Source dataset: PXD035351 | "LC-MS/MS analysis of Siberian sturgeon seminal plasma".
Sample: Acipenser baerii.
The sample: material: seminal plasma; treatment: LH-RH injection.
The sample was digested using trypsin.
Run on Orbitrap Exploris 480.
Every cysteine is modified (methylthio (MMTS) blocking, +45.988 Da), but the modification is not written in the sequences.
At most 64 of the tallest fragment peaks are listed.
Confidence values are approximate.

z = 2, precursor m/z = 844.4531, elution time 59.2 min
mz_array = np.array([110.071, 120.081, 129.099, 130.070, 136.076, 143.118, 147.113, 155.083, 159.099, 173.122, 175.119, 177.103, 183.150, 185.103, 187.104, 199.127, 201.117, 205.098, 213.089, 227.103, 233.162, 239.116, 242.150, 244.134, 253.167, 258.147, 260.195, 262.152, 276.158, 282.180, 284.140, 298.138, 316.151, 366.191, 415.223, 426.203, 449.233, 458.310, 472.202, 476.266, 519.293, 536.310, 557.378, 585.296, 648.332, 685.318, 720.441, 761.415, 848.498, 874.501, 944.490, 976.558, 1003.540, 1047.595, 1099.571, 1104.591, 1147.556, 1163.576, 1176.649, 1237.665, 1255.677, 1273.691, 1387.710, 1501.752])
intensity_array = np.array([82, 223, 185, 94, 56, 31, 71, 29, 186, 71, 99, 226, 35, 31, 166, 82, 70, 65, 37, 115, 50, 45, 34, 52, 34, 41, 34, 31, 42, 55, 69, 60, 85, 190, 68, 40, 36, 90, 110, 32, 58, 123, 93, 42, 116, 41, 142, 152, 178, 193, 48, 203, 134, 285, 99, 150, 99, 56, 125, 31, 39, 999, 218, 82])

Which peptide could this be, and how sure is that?
1. VSLDPEAQQYVGLLR (99%)

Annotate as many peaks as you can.
y11 (1273.691); y9 (1047.595); y8 (976.558); y7 (848.498); y6 (720.441); y10 (1176.649); y1 (175.119); y5 (557.378); y4 (458.310); int(SLD) (316.151); b4 (415.223); int(PEA) (298.138); immonium Y (136.076); b3-H2O (282.180); y11-H2O (1255.677)
Apparently also in the isolation window: WDGPETELIESAVSR (2+), giving y2 (262.152); y6 (648.332); y7 (761.415); y8 (874.501); y9 (1003.540); y10 (1104.591); y13 (1387.710)